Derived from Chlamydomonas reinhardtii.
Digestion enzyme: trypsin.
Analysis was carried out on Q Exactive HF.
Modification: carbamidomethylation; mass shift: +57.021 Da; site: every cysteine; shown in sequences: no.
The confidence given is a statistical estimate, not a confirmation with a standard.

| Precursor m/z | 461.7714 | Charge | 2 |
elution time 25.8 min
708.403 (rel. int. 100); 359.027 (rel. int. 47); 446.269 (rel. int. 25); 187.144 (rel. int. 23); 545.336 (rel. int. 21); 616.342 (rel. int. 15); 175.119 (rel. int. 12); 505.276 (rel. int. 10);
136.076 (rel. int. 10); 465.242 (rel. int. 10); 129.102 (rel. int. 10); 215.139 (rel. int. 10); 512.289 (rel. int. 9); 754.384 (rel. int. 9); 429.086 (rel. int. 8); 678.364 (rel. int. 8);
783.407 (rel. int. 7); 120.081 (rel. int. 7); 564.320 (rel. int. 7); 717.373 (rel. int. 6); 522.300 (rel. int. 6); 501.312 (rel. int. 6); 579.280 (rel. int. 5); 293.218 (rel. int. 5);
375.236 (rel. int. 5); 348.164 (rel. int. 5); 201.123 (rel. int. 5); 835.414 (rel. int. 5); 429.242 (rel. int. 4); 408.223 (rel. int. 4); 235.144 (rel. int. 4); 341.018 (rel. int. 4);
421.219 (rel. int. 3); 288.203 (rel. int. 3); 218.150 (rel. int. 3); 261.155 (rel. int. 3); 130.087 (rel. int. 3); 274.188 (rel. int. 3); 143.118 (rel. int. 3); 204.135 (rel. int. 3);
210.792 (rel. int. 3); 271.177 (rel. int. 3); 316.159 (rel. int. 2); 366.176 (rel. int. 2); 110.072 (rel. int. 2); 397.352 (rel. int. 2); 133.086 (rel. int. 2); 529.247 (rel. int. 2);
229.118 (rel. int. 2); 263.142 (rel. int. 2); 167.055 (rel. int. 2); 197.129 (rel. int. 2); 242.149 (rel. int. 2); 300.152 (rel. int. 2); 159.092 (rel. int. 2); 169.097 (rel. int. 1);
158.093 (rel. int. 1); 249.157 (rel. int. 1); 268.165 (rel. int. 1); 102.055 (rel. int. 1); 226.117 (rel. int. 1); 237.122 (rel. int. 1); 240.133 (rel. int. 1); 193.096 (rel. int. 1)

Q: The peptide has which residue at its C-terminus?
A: Arginine, i.e. R.

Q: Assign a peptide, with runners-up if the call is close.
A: TLYVASLR
Confidence: 99%

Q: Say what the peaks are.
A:
136.076,Y immonium
158.093,y1-NH3
175.119,y1
187.144,a2
197.129,b2-H2O
201.123,internal SL
215.139,b2
271.177,y2-NH3
288.203,y2
375.236,y3
429.242,y4-NH3
446.269,y4
545.336,y5
708.403,y6

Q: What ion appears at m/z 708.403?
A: The m/z 708.403 peak is y6, meaning the last 6 residues (YVASLR), charge 1+.